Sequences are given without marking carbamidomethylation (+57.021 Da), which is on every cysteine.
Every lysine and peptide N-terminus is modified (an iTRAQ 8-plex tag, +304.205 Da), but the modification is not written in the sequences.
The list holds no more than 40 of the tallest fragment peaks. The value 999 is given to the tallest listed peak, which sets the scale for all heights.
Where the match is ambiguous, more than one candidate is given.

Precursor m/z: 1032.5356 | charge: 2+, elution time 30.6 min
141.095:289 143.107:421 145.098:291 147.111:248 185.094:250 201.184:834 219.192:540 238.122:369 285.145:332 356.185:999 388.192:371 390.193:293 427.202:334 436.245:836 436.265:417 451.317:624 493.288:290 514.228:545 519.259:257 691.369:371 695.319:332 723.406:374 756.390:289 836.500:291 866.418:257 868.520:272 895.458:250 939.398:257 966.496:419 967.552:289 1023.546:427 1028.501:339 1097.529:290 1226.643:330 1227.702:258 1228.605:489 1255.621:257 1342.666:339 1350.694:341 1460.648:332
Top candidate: MGPTFGAMMISGQK
Certainty: near certain, 99%
Modified residues: only the fixed ones
Chemical formula: C76[13C]14H150N22[15N]2O24S3
Calculated monoisotopic mass: 2063.0827 Da
Mass error: -12.6 ppm
Share of listed intensity explained: 33%
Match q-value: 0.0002
Observed mass: 2063.057 Da
Residues the ladder does not order: G2-T4, S11-Q13
Interpreted peaks:
b1	436.25
y1	451.32
b4	691.37
y4	723.41
y5	836.50
b6	895.46
b7	966.50
y6	967.55
parent-18^2+	1023.55
b8	1097.53
y9	1226.64
b9	1228.61

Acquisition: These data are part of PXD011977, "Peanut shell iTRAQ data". Sample from Arachis hypogaea. Conditions of this sample: run type: fraction series; material: shell; extract: high-pH reversed-phase peptide fraction; itraq channels: mixed treatment conditions. The digest was prepared with trypsin. Acquired on TripleTOF 5600.